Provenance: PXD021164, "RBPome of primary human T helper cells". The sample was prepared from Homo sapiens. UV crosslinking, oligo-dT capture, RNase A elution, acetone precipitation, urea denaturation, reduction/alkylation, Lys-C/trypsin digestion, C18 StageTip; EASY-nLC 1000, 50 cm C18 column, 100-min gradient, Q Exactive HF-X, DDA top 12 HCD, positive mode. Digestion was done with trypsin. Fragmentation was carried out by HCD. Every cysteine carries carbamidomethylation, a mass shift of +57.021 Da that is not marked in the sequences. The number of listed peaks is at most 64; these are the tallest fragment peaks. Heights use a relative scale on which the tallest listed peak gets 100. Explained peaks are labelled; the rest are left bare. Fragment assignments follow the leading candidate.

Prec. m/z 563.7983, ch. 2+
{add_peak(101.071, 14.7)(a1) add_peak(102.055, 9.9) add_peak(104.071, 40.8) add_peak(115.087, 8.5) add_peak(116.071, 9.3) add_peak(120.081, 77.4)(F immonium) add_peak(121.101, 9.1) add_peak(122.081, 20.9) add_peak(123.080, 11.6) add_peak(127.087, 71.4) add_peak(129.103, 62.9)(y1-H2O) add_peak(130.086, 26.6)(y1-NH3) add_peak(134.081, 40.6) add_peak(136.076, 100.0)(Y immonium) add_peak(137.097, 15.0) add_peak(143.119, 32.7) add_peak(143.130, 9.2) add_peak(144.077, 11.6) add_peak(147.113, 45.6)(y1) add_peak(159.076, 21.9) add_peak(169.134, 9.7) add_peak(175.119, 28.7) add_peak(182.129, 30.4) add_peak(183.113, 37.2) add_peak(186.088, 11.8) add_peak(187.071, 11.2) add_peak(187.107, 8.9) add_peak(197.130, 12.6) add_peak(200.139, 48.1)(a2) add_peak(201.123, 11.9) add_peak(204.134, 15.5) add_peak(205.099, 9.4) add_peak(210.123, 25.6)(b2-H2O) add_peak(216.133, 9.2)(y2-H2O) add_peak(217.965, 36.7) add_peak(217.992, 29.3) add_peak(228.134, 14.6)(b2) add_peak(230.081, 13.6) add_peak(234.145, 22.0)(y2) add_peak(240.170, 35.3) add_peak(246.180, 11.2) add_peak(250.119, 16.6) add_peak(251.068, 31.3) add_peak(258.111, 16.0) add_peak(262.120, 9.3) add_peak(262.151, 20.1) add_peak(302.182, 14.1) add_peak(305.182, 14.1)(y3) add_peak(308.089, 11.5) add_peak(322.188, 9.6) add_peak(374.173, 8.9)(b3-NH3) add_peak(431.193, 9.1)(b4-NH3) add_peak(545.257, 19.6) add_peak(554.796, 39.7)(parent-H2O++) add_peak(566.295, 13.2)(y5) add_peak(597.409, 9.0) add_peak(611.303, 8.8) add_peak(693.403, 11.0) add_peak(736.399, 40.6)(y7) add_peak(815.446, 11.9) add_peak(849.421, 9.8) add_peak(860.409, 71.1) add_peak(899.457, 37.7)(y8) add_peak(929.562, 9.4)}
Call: QVYGLNFASK
Match probability: 99%
Close rivals: none
Modified residues: none | Formula: C52H79N13O15 | Calculated monoisotopic mass: 1125.5819 Da | Explained intensity: 40% | Bond coverage: 6 of 9 | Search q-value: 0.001 | Organism: Homo sapiens | Order not fixed by the main ion series: Q1-V2, G4-L5, N6-F7